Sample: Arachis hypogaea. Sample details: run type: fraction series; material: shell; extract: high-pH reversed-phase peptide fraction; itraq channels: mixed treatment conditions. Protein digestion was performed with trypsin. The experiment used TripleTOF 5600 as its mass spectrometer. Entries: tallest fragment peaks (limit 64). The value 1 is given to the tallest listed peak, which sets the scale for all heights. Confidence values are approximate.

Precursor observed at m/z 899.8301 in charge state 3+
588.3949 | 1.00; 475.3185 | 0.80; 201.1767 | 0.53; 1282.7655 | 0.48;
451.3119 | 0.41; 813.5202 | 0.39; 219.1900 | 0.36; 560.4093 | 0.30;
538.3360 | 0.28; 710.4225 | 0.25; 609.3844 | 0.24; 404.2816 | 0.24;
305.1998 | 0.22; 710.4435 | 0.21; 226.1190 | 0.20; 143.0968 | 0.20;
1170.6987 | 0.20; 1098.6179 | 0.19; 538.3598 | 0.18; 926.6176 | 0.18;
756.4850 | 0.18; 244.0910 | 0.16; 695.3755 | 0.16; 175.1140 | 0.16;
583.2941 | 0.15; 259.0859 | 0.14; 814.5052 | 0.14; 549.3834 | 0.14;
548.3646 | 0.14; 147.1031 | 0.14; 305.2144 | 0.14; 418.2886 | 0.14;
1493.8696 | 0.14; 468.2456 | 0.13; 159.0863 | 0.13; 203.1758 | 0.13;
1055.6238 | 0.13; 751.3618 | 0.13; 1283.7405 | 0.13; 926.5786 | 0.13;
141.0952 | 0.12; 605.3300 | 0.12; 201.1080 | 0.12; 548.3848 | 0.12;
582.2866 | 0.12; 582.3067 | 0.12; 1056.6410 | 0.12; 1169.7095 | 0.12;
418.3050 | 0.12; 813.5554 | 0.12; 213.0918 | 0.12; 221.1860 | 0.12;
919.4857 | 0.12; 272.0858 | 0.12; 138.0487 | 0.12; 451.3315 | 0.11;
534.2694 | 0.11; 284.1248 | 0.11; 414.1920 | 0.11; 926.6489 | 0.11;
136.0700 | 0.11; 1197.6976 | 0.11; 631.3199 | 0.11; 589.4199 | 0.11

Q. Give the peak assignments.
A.
226.1190	int PAG
305.1998	y3++
305.2144	intact tag
418.2886	b1
451.3119	y1
468.2456	int PAGIE
475.3185	b2
538.3598	y2
560.4093	a3
582.2866	int PAGIEN
588.3949	b3
609.3844	y3
710.4435	y4
756.4850	b5
813.5202	b6
1055.6238	b8
1282.7655	b10

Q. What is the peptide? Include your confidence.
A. (itraq8)-LGIPAGIENLFAVSDSVTASK(itraq8)
Chance of being right: 0.99

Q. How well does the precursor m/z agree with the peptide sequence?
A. -19.5 ppm, based on a calculated m/z of 899.8476.

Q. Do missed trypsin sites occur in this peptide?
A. No missed cleavages.

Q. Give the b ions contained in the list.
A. b1, b2, b3, b5, b6, b8 and b10.